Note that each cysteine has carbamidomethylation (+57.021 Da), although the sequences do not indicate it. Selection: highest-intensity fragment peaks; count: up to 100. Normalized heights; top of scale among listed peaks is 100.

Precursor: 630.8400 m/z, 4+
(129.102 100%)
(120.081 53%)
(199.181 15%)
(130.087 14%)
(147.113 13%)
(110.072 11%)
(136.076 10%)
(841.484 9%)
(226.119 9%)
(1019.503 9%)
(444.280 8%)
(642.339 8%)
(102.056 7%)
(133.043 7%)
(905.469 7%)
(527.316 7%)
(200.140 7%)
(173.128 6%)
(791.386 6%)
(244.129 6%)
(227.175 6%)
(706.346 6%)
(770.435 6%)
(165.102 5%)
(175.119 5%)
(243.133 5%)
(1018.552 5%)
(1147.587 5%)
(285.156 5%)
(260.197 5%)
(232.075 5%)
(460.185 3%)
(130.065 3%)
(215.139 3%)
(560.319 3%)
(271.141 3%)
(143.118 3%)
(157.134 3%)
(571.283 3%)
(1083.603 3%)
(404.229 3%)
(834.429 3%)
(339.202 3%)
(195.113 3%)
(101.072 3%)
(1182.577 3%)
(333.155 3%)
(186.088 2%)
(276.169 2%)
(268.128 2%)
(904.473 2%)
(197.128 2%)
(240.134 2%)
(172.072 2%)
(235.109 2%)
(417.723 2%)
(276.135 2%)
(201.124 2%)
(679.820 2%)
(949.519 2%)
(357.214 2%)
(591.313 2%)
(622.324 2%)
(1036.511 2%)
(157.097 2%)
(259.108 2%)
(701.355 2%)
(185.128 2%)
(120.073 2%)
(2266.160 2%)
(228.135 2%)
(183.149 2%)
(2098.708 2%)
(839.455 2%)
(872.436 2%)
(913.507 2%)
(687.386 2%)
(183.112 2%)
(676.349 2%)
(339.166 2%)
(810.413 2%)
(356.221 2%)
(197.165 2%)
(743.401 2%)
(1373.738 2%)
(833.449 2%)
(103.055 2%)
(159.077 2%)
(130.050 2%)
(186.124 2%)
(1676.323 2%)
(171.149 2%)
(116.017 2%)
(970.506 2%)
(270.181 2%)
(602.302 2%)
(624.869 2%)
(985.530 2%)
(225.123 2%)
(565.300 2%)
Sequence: KFQGVACLDKLIELAKDM[Oxidation]PSLK [0.90]
Mods: oxidation on M18; Explained intensity: 59%; Cleavages seen: 16 of 21
Peaks accounted for:
101.072	Imm-Q
102.056	Imm-E
120.081	Imm-F
129.102	y1-H2O
130.087	y1-NH3
133.043	Imm-C(cam)
147.113	y1
228.135	int(GVA)
260.197	y2
276.169	b2
285.156	int(QGV)
333.155	int(FQG)
356.221	int(LIE)
357.214	int(LDK)
404.229	b3
417.723	y7++
444.280	y4
460.185	int(ACLD)
527.316	y5-CH4SO
560.319	b5
565.300	b10-H2O++
591.313	y5
622.324	b11-NH3++
687.386	b12++
706.346	y6
743.401	b13-NH3++
770.435	y7-CH4SO
791.386	b7
834.429	y7
904.473	b8
905.469	y8
1018.552	y9
1019.503	b9
1083.603	y10-CH4SO
1147.587	b10
1373.738	b12

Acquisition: The sample material stems from Homo sapiens. Conditions of this sample: material: peripheral blood mononuclear cells; treatment: inflammatory stimulation; extract: cytoplasmic protein fraction; method: Q Exactive, shotgun LC-MS/MS. The peptides come from proteins digested with trypsin. MS/MS fragmentation: HCD.